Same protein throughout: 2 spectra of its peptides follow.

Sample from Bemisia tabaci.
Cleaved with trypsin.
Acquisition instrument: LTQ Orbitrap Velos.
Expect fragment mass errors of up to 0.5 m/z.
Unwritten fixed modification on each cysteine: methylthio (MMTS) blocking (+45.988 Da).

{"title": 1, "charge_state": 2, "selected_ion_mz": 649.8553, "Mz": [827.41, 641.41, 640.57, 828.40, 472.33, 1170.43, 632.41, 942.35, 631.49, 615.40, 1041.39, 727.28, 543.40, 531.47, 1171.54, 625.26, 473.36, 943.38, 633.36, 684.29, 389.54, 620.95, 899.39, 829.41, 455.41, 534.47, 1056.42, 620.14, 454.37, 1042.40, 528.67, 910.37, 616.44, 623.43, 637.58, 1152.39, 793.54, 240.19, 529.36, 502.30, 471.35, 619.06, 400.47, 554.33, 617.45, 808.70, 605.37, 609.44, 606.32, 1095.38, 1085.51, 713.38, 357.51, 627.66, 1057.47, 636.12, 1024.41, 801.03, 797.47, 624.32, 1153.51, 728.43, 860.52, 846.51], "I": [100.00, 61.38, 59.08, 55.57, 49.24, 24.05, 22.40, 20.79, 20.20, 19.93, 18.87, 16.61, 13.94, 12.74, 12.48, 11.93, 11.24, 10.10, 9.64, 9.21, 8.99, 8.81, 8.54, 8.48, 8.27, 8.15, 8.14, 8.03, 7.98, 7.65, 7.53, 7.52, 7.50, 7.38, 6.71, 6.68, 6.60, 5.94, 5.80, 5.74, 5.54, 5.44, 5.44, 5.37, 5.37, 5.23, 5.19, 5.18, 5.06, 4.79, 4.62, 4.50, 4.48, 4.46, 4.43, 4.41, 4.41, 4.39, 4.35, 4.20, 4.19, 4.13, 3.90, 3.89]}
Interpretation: KEVDPDLINAGK
Estimated probability: 0.90
Labelled peaks: 827.41 = y8, 640.57 = precursor-H2O^2, 828.40 = y8 M+1, 472.33 = b4, 1170.43 = y11, 942.35 = y9, 615.40 = y6, 1041.39 = y10, 1171.54 = y11 M+1, 473.36 = b4 M+1, 943.38 = y9 M+1, 684.29 = b6, 454.37 = b4-H2O, 1042.40 = y10 M+1, 910.37 = b8, 616.44 = y6 M+1, 240.19 = b2-H2O, 502.30 = y5, 1095.38 = b10, 713.38 = y7-NH3, 797.47 = b7

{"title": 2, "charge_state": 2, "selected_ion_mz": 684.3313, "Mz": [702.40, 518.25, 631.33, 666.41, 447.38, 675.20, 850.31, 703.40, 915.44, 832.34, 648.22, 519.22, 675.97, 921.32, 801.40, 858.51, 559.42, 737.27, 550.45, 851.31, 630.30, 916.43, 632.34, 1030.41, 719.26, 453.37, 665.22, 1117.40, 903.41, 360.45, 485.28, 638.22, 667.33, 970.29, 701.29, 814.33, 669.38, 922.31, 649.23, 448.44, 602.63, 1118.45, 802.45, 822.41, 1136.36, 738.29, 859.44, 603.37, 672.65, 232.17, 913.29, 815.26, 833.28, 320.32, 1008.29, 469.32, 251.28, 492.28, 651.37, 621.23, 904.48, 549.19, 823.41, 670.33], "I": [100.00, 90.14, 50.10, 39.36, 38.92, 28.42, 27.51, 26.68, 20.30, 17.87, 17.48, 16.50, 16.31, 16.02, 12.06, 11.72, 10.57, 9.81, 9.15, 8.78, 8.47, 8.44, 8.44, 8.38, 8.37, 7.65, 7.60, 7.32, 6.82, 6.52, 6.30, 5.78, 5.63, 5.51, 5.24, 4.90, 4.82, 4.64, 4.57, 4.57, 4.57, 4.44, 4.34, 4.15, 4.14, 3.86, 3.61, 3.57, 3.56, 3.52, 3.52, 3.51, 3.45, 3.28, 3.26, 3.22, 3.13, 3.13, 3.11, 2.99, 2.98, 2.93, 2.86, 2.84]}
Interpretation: YSSDGGVAIASQGR
Estimated probability: 0.99
Labelled peaks: 702.40 = y7, 518.25 = y5, 631.33 = y6, 666.41 = b7, 447.38 = y4, 675.20 = precursor-H2O^2, 850.31 = b9, 703.40 = y7 M+1, 915.44 = y10, 832.34 = b9-H2O, 648.22 = b7-H2O, 519.22 = y5 M+1, 921.32 = b10, 801.40 = y8, 858.51 = y9, 559.42 = y12^2, 737.27 = b8, 550.45 = y12-H2O^2, 851.31 = b9 M+1, 916.43 = y10 M+1, 632.34 = y6 M+1, 1030.41 = y11, 719.26 = b8-H2O, 903.41 = b10-H2O, 638.22 = a7, 667.33 = b7 M+1, 922.31 = b10 M+1, 649.23 = b7-H2O M+1, 448.44 = y4 M+1, 802.45 = y8 M+1, 822.41 = a9, 1136.36 = b12, 738.29 = b8 M+1, 859.44 = y9 M+1, 232.17 = y2, 833.28 = b9-H2O M+1, 1008.29 = b11, 492.28 = b5-H2O, 904.48 = b10-H2O M+1, 549.19 = b6-H2O

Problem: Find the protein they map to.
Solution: Succinyl-CoA:3-ketoacid-coenzyme A transferase (BEMITA_LOCUS3301, A0A9P0EY05).

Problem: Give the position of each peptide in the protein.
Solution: YSSDGGVAIASQGR (199-212), KEVDPDLINAGK (384-395).

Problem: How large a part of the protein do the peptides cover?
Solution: 5% (26 of 547 residues).